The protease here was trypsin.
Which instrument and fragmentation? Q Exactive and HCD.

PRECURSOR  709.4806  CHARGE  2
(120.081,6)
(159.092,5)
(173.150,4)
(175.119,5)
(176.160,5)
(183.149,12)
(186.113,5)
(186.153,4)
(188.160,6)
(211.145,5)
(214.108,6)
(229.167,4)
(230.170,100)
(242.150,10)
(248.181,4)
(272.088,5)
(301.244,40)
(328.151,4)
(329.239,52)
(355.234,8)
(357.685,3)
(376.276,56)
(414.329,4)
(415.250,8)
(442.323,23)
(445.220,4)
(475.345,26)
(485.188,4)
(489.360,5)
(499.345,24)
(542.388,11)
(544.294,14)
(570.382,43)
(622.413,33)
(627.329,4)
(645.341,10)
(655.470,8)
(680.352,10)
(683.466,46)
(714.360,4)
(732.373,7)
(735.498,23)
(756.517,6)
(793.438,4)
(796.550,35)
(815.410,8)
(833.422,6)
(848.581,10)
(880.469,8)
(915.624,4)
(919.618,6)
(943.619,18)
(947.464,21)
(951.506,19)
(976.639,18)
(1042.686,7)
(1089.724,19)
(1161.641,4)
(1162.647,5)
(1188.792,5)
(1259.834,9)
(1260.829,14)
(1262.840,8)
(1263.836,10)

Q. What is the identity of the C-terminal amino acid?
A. Lysine (K).

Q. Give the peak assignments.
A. 376.28 -> y1 +K[+229.1629]; 475.35 -> y2 +V; 622.41 -> y3 +F; 735.50 -> y4 +L; 848.58 -> y5 +L; 919.62 -> y6 +A; 976.64 -> y7 +G; 1089.72 -> y8 +L; 329.24 -> b1 +[+229.1629]-V; 442.32 -> b2 +L; 499.35 -> b3 +G; 570.38 -> b4 +A; 683.47 -> b5 +L; 796.55 -> b6 +L; 943.62 -> b7 +F; 1042.69 -> b8 +V; 301.24 -> a1; 414.33 -> a2; 542.39 -> a4; 655.47 -> a5; 915.62 -> a7; 242.15 -> internal LGA; 355.23 -> internal LGAL; 120.08 -> Imm-F; 230.17 -> tag ion

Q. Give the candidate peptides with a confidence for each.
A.
  [+229.1629]-VLGALLFVK[+229.1629] (high, 99%)

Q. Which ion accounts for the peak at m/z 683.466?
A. m/z 683.466: b5, the first 5 residues (VLGAL), charge 1+.

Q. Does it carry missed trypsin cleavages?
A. There are none.

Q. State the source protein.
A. Trafficking protein particle complex subunit 5 (TRAPPC5, Q8IUR0), residues 82 to 90.